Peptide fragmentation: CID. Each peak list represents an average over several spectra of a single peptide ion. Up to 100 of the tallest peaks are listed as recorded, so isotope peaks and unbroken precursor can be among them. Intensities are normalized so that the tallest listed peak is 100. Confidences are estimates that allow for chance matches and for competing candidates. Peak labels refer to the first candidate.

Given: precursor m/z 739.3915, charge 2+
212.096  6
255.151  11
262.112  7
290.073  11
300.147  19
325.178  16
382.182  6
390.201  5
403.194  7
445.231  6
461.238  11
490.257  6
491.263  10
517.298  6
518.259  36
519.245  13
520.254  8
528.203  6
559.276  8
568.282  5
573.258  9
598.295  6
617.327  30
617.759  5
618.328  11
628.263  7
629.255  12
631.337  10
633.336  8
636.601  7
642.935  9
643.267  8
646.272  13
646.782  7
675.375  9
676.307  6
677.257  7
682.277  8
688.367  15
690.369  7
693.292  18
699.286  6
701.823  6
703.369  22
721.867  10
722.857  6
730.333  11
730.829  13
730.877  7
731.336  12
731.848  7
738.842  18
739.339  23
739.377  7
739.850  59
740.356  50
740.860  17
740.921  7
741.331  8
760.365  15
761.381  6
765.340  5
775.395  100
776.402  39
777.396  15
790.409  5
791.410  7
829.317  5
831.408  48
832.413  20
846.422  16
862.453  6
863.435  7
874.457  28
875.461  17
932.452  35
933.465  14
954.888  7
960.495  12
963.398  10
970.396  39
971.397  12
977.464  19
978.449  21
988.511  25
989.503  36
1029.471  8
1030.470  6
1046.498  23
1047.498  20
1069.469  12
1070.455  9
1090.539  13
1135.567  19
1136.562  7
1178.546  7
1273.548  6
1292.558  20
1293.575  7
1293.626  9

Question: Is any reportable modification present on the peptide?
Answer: No.

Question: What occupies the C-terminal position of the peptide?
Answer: R, that is, arginine.

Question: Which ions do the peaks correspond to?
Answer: [(325.178, "b4-H2O"), (390.201, "y4"), (461.238, "y5"), (490.257, "b5"), (518.259, "y6"), (559.276, "y12-H2O^2"), (568.282, "y12^2"), (617.327, "y7"), (618.328, "y7 M+1"), (675.375, "a7"), (688.367, "y8"), (703.369, "b7"), (730.877, "precursor-NH3^2"), (739.377, "precursor^2"), (775.395, "y9"), (776.402, "y9 M+1"), (777.396, "y9 M+2"), (790.409, "b8"), (874.457, "y10"), (875.461, "y10 M+1"), (960.495, "b10"), (988.511, "y11"), (1135.567, "y12"), (1136.562, "y12 M+1"), (1293.626, "y14")]

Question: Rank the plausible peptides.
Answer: AISAFNVSAVGAGSAR
Conf.: 99%

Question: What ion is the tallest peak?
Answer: The m/z 775.395 peak is y9, meaning the last 9 residues (SAVGAGSAR), charge 1+.

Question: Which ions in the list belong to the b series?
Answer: b5, b7, b8 and b10.

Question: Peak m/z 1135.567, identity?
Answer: The identity of the m/z 1135.567 peak is y12: the last 12 residues (FNVSAVGAGSAR), charge 1+.

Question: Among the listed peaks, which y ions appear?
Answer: y4, y5, y6, y7, y8, y9, y10, y11, y12 and y14.